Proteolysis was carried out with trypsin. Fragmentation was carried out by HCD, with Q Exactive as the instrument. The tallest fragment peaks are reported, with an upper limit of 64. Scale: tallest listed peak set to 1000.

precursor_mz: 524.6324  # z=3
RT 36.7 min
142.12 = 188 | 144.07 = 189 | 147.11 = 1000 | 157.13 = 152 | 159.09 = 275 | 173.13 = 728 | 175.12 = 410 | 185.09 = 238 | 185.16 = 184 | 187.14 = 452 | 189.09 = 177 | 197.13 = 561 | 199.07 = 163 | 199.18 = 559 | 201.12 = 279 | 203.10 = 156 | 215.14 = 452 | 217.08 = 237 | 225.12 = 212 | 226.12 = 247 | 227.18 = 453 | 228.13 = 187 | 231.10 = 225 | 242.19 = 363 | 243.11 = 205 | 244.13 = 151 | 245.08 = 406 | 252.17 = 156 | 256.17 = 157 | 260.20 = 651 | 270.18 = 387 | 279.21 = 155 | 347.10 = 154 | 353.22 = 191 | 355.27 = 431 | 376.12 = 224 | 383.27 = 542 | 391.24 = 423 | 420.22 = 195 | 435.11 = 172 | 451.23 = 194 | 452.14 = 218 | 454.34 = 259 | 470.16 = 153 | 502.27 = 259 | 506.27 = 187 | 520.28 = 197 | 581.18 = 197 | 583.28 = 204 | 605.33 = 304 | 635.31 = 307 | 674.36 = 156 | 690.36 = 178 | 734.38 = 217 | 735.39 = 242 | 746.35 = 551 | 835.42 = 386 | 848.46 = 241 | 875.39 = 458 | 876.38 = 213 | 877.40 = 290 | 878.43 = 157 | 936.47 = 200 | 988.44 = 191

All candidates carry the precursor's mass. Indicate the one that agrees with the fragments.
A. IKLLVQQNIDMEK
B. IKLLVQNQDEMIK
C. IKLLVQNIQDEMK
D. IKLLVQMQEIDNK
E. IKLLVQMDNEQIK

Choose B, IKLLVQNQDEMIK. Count of matched b and y ions: 5 for A, 8 for B, 4 for C, 4 for D and 5 for E.

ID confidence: almost certain
Assigned peaks:
mz,ion
147.11,y1
242.19,b2
260.20,y2
355.27,b3
376.12,int. DEM
391.24,y3
454.34,int. KLLV
502.27,y4-18
520.28,y4
635.31,y5
746.35,y6-17
877.40,y7
988.44,y8-17